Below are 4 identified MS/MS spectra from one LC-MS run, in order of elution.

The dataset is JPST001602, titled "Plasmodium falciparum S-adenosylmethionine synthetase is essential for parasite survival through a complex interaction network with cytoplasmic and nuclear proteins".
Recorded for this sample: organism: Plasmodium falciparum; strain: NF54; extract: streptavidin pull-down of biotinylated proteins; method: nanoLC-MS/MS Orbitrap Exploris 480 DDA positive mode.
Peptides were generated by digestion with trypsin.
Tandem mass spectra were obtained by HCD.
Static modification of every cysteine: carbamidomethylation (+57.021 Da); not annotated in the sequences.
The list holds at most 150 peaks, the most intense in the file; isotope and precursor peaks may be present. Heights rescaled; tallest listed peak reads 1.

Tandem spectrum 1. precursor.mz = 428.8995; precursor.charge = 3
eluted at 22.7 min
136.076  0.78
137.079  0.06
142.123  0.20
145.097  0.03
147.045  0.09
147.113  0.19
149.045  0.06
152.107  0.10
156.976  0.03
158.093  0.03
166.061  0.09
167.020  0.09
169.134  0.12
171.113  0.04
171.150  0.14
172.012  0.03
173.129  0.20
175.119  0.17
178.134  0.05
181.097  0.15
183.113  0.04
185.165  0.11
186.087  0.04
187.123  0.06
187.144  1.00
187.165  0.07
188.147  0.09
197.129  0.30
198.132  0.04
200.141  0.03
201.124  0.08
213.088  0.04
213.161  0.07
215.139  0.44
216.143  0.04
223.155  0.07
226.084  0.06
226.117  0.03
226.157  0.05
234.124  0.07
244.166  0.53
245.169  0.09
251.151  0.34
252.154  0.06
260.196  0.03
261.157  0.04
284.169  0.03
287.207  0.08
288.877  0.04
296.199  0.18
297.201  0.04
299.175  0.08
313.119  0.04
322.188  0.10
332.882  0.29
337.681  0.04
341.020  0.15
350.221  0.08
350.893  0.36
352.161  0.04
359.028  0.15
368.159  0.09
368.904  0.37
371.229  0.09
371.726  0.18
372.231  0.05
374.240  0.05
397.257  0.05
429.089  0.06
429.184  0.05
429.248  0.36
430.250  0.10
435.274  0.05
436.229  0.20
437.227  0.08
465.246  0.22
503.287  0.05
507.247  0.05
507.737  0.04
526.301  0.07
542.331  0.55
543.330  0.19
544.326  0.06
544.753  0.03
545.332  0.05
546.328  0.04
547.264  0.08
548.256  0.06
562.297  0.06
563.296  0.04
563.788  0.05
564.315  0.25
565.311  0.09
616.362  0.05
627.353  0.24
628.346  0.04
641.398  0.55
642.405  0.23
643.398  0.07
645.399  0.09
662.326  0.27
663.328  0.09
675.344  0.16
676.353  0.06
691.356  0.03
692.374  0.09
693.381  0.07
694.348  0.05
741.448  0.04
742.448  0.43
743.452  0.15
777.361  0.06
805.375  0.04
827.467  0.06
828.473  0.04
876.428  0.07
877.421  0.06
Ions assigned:
147.113	y1 +K
260.196	y2 +I
397.257	y3 +H
526.301	y4 +E
627.353	y5 +T
827.467	y7 +SI
215.139	b2 +TI
197.129	b2-18
187.144	a2
188.147	a2 isotope
198.132	b2-18 isotope
216.143	b2 isotope
828.473	y7 isotope
Top hit: TIENSITEHIK, near certain
Chemical formula: C55H93N15O20 | Calculated monoisotopic mass: 1283.6721 Da | Observed mass: 1283.677 Da | Stretches of unproven order: T1-I2, E3-N4, S5-I6

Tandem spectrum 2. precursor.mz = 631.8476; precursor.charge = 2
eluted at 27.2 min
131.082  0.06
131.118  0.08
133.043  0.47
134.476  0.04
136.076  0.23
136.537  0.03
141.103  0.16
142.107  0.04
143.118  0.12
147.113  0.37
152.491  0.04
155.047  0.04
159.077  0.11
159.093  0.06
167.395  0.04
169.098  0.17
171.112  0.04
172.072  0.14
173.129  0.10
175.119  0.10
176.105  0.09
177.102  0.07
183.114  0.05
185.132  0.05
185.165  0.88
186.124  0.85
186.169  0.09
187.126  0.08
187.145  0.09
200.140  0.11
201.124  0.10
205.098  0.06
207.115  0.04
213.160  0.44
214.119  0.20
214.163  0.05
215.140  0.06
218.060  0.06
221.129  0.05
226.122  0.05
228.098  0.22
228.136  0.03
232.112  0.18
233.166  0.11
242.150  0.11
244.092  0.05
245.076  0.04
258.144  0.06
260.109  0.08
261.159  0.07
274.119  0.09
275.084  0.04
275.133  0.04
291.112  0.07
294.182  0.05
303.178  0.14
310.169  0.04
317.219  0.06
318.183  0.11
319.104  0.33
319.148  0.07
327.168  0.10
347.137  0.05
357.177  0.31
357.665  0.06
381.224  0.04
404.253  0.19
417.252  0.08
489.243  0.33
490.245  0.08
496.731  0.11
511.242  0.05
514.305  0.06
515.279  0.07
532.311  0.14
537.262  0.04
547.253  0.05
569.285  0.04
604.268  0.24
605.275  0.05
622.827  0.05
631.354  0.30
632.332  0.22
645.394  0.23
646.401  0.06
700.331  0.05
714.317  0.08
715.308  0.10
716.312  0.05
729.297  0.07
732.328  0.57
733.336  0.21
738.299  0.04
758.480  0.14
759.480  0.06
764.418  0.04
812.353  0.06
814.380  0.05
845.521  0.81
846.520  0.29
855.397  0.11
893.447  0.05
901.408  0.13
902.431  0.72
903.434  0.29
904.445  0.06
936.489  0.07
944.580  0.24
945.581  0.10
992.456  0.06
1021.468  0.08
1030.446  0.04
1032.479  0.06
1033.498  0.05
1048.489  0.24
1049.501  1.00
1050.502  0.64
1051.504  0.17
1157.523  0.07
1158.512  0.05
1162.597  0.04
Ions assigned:
147.113	y1 +K
317.219	y3 +GL
404.253	y4 +S
532.311	y5 +Q
645.394	y6 +I
758.480	y7 +I
944.580	y9 +VS
159.077	b2 +TG
319.104	b3 +C
514.305	y5-18
515.279	y5-17
131.082	a2
291.112	a3
133.043	imm. C(cam)
646.401	y6 isotope
759.480	y7 isotope
945.581	y9 isotope
Top hit: TGCVSIIQSGLK, near certain
Chemical formula: C53H95N15O18S | Calculated monoisotopic mass: 1261.6700 Da | Observed mass: 1261.681 Da | Stretches of unproven order: T1-G2, V4-S5, G10-L11

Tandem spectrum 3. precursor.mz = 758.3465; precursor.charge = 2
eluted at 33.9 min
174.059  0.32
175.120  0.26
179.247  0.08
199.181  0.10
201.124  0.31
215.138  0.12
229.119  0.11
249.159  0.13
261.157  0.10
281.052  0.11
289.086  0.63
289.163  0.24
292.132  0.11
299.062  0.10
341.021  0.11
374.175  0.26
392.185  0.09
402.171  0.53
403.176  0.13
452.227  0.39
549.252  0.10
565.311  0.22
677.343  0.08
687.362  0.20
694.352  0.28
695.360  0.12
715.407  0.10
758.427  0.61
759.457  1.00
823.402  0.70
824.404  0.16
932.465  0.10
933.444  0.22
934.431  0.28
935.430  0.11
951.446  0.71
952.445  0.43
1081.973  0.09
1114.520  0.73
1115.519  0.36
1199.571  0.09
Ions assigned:
175.120	y1 +R
289.163	y2 +N
452.227	y3 +Y
565.311	y4 +I
694.352	y5 +E
823.402	y6 +E
1114.520	y8 +YQ
174.059	b1 +[Acetyl]-M
289.086	b2 +D
402.171	b3 +L
933.444	y7-18
934.431	y7-17
549.252	y8-17^2
374.175	a3
201.124	internal DL-28
229.119	internal DL
292.132	internal YQ
392.185	internal DLY
403.176	b3 isotope
695.360	y5 isotope
824.404	y6 isotope
935.430	y7-17 isotope
1115.519	y8 isotope
Top hit: [Acetyl]-MDLYQEEIYNR, near certain
Chemical formula: C66H98N16O23S | Calculated monoisotopic mass: 1514.6711 Da | Observed mass: 1514.678 Da | Stretches of unproven order: Y4-Q5

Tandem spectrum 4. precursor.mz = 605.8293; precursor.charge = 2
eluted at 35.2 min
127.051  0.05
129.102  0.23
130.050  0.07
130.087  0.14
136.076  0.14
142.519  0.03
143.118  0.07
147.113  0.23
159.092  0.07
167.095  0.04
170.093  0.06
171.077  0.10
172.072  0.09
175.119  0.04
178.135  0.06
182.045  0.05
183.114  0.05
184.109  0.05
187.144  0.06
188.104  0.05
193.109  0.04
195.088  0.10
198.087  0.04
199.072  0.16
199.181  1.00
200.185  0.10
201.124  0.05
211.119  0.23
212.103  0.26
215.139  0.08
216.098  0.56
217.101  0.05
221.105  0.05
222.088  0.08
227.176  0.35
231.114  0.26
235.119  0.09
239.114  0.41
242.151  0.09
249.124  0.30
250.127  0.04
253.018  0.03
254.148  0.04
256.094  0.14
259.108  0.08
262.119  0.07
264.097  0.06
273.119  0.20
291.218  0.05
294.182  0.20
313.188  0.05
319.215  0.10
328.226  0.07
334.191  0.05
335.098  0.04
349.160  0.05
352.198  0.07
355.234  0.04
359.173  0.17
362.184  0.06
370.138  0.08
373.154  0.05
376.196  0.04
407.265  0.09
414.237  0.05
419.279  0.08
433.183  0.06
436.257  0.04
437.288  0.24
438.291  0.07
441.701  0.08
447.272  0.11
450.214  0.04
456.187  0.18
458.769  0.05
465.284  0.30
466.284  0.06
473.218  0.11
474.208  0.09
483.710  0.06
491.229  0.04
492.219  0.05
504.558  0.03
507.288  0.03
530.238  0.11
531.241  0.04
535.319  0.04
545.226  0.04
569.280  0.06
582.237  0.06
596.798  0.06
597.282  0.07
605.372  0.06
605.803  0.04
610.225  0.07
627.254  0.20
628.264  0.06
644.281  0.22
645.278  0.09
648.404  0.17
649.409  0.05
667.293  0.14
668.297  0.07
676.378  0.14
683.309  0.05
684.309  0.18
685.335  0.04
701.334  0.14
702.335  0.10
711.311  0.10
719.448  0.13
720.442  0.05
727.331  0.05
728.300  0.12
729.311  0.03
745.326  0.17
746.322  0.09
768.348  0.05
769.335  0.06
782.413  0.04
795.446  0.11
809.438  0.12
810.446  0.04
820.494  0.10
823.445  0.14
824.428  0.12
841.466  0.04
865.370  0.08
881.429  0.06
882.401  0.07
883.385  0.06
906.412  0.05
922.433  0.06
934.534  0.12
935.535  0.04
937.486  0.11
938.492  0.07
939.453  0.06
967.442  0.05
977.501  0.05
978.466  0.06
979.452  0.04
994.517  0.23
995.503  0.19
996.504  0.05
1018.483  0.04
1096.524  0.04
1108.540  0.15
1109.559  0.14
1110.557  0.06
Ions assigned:
147.113	y1 +K
294.182	y2 +F
407.265	y3 +I
535.319	y4 +Q
648.404	y5 +L
719.448	y6 +A
820.494	y7 +T
934.534	y8 +N
492.219	b4
129.102	y1-18
130.087	y1-17
458.769	y8-18^2
259.108	b2-18
373.154	b3-18
474.208	b4-18
545.226	b5-18
249.124	a2
250.127	a2 isotope
649.409	y5 isotope
935.535	y8 isotope
Top hit: EFNTALQIFK, very likely
Chemical formula: C57H87N13O16 | Calculated monoisotopic mass: 1209.6394 Da | Observed mass: 1209.644 Da | Stretches of unproven order: E1-F2